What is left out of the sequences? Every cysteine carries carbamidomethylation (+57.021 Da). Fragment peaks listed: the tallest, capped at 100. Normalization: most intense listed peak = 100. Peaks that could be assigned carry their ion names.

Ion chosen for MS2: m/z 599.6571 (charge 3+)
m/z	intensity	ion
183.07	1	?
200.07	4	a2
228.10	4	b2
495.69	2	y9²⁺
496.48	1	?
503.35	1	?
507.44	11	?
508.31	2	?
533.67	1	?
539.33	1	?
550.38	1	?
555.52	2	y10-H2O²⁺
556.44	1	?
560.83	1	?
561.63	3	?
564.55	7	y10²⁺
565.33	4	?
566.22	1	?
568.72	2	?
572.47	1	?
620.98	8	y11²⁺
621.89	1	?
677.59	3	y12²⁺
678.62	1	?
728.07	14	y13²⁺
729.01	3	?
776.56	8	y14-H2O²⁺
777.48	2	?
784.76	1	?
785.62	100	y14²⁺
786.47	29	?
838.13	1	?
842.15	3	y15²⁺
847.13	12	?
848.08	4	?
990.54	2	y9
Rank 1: NLDTLLHPQFDTAALK 99%
Modifications: none; Elemental formula: C81H129N21O25; Theoretical neutral mass: 1795.9468 Da; Explained intensity: 64%; Bond coverage: 7 of 15; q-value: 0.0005; Order not shown by the fragments: P8-K16

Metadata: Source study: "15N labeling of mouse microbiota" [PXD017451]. The sample: organism: Mus musculus gut microbiota; material: stool; treatment: 15N-labelled diet; mixture: labelled sample plus unlabelled day 0 reference. Digestion enzyme: trypsin. Spectra were recorded on LTQ Orbitrap Elite using CID fragmentation. MS2 resolution: low (0.5 m/z tolerance).